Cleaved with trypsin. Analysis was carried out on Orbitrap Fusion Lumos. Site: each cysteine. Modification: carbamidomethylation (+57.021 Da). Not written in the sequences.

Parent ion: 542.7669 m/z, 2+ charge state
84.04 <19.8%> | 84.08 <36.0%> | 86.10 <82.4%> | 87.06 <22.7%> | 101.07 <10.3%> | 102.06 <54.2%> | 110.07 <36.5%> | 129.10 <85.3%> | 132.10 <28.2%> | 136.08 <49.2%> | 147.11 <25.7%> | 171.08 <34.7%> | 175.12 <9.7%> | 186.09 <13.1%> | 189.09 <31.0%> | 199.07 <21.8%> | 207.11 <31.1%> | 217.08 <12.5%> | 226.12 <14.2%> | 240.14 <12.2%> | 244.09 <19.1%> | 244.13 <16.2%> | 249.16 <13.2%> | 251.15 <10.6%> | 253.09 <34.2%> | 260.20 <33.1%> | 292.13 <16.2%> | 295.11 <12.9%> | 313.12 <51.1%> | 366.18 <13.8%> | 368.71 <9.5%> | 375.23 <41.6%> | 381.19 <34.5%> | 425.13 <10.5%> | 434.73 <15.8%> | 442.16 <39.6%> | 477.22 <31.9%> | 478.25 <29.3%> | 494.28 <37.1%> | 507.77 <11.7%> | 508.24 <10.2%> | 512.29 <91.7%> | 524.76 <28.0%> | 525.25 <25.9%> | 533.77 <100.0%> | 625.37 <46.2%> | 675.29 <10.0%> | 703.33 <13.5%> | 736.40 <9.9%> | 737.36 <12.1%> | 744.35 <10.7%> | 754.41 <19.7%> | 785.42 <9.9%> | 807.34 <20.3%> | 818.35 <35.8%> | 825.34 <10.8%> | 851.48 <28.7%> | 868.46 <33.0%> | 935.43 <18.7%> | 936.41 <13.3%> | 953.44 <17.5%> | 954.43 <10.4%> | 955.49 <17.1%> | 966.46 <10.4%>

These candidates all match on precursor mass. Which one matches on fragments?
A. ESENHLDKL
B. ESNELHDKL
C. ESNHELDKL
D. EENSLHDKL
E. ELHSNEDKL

ESNELHDKL, candidate B. b and y ions matched: 12 for A, 14 for B, 12 for C, 10 for D and 8 for E.

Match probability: 99%
Annotation: Imm-E-H2O = 84.04, Imm-K-NH3 = 84.08, Imm-L/I = 86.10, Imm-N = 87.06, a_1 = 102.06, Imm-H = 110.07, y_1 = 132.10, a_2 = 189.09, b_2-H2O = 199.07, b_2 = 217.08, int NE = 244.09, int DK = 244.13, int LH = 251.15, int HD = 253.09, y_2 = 260.20, b_3-H2O = 313.12, int LHD = 366.18, y_6-H2O²⁺ = 368.71, y_3 = 375.23, int HDK = 381.19, y_7²⁺ = 434.73, b_4-H2O = 442.16, b_8²⁺ = 477.22, y_8²⁺ = 478.25, y_4-H2O = 494.28, y_4 = 512.29, parent-H2O²⁺ = 533.77, y_5 = 625.37, y_6-H2O = 736.40, y_6 = 754.41, b_7-H2O = 807.34, b_7 = 825.34, y_7 = 868.46, b_8-H2O = 935.43, b_8-NH3 = 936.41, b_8 = 953.44, y_8 = 955.49